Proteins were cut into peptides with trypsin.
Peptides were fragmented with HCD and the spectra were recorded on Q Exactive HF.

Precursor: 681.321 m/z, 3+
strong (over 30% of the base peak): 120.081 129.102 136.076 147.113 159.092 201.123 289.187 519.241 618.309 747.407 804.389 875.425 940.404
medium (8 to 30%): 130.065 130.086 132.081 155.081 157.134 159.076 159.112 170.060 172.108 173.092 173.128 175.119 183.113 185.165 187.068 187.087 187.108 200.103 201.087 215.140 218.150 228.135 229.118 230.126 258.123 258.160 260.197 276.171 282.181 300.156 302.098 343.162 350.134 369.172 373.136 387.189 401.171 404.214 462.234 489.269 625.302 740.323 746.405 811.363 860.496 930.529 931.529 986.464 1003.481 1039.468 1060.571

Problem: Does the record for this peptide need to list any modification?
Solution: No modifications to list.

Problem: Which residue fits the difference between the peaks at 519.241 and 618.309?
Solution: A residue mass of 99.068, that of valine (V), matches the observed gap of 99.068.

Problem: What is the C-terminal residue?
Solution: Lysine, i.e. K.

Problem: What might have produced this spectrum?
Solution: FKDAYDAEVQAWVDDAAK
Confidence: near certain

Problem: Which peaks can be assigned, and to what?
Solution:
ion	m/z
imm F	120.081
y1-H2O	129.102
y1-NH3	130.086
imm Y	136.076
y1	147.113
imm W	159.092
internal-QA-CO	172.108
internal-AE-CO	173.092
internal-QA	200.103
internal-AE	201.087
y2-NH3	201.123
y2	218.150
internal-VQ	228.135
internal-EV	229.118
internal-AW	258.123
b2-H2O	258.160
b2	276.171
y3	289.187
internal-AEV	300.156
internal-DDA	302.098
internal-DAY	350.134
internal-DDAA	373.136
y4-NH3	387.189
y4	404.214
b4	462.234
y5	519.241
y6	618.309
b5	625.302
b6	740.323
y7	804.389
b7	811.363
y8	875.425
b8	940.404
y9-NH3	986.464
y9	1003.481
b9	1039.468